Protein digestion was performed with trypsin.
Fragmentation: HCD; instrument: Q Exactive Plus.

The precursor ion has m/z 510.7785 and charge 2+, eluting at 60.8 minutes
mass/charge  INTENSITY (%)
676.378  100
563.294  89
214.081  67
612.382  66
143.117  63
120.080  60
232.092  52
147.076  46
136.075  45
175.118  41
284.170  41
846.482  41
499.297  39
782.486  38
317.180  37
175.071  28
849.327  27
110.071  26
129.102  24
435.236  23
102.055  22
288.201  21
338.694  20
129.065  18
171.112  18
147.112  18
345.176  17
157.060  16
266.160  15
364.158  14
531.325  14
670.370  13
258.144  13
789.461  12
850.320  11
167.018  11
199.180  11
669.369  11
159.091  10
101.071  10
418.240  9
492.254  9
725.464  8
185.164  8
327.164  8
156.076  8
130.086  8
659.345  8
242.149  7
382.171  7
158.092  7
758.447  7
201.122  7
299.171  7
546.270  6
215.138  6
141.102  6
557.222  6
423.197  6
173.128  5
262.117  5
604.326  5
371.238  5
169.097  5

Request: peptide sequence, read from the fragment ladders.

Precursor record: m/z 510.7785 | charge 2+ | neutral mass 1019.542 Da.

From the C-terminus, the y series, with water plus one proton (19.018) as its origin:
y1 175.118: +156.100 = R
y2 288.201: +113.083 = L/I
y3 435.236: +147.035 = M(+15.99)
y4 563.294: +128.058 = Q
y5 676.378: +113.084 = L/I
y6 789.461: +113.083 = L/I
y7 846.482: +57.021 = G
Whole peptide (MH+) minus the last y ion: 174.07 = possibly S + S

b series, read from the N-terminus, starting from a proton (1.007):
b2 175.071: +174.064 = possibly S + S
b3 232.092: +57.021 = G
b4 345.176: +113.084 = L/I

These steps get as far as [174.064 Da]GLLQM[Oxidation]LR, leaving the gaps open. I and L are not distinguished.

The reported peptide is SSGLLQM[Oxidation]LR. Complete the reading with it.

Gap 174.064 -> SS (174.064)
The whole peptide comes to 1019.543 Da, against 1019.542 measured.

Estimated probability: 0.99
Matched peaks: 101.071: imm. Q; 143.117: int GL-CO; 147.076: a2; 157.060: b2-H2O; 158.092: y1-NH3; 171.112: int GL; 175.071: b2; 175.118: y1; 214.081: b3-H2O; 232.092: b3; 242.149: int LQ; 258.144: int SGL; 288.201: y2; 317.180: a4; 327.164: b4-H2O; 338.694: y5^2+; 345.176: b4; 371.238: y3-CH4SO; 435.236: y3; 499.297: y4-CH4SO; 546.270: y4-NH3; 563.294: y4; 612.382: y5-CH4SO; 659.345: y5-NH3; 676.378: y5; 725.464: y6-CH4SO; 782.486: y7-CH4SO; 789.461: y6; 846.482: y7